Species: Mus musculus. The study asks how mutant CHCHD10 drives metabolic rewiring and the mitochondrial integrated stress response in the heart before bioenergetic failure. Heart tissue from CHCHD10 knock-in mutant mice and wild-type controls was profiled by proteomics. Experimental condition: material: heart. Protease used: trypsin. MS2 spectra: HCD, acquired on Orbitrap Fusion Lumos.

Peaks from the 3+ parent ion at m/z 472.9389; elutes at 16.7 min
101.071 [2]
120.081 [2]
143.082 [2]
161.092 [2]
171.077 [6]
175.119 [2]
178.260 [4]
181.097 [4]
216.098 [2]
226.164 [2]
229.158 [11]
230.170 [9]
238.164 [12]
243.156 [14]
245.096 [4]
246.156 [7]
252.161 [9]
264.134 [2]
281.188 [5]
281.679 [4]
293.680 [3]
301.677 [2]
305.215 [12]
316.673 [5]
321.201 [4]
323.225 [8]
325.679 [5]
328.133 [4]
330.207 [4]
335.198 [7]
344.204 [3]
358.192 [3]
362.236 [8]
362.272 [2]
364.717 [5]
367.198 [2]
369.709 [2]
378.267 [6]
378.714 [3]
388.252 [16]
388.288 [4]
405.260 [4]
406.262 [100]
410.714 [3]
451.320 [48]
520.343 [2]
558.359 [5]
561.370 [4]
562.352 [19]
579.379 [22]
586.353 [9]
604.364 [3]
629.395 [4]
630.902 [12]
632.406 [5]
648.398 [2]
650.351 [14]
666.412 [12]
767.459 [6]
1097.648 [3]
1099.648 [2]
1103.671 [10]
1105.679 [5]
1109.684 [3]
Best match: [+304.2071]-TPM[+15.9949]TSQK[+304.2071] - 99%
Monoisotopic mass: 1415.7939 Da; Precursor neutral mass: 1415.795 Da; Residues the ladder does not order: P2-M3
Peaks accounted for:
451.320: y1
226.164: y1^2
579.379: y2
666.412: y3
767.459: y4
406.262: b1
650.351: b3
561.370: y2-H2O
562.352: y2-NH3
281.679: y2-NH3^2
648.398: y3-H2O
586.353: b3-CH4SO
378.267: a1
216.098: internal SQ
245.096: internal PM[+15.9949]
101.071: Q immonium
305.215: tag ion